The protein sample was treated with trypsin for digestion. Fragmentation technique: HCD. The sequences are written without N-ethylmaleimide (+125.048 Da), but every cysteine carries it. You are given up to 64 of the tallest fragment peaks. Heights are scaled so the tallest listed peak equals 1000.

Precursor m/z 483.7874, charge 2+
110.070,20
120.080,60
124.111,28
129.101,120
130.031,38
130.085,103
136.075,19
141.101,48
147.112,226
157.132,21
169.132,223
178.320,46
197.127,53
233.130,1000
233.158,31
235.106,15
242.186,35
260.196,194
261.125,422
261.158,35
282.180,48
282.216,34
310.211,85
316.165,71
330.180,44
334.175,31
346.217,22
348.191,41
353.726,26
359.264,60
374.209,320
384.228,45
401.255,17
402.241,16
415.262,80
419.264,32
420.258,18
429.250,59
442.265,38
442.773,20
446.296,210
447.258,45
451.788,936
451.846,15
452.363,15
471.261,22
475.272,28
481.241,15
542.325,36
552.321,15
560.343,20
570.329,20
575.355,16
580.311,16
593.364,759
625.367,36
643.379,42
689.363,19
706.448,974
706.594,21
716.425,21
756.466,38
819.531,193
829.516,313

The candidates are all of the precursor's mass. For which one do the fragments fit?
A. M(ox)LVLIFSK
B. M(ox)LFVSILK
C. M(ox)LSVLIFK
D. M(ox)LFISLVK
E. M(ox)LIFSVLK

Best fit: E

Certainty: near certain
Explained peaks:
* 120.080 = immonium F
* 129.101 = y1-H2O
* 130.085 = y1-NH3
* 147.112 = y1
* 197.127 = b2-CH4SO
* 233.130 = a2
* 235.106 = int. FS
* 242.186 = y2-H2O
* 260.196 = y2
* 261.125 = b2
* 261.158 = int. IF
* 310.211 = b3-CH4SO
* 316.165 = int. FSV-H2O
* 330.180 = int. IFS-H2O
* 334.175 = int. FSV
* 346.217 = a3
* 348.191 = int. IFS
* 353.726 = y6^2+
* 359.264 = y3
* 374.209 = b3
* 446.296 = y4
* 447.258 = int. IFSV
* 451.788 = prec-CH4SO^2+
* 475.272 = prec-NH3^2+
* 575.355 = y5-H2O
* 593.364 = y5
* 643.379 = b6-CH4SO
* 689.363 = b6-H2O
* 706.448 = y6
* 756.466 = b7-CH4SO
* 819.531 = y7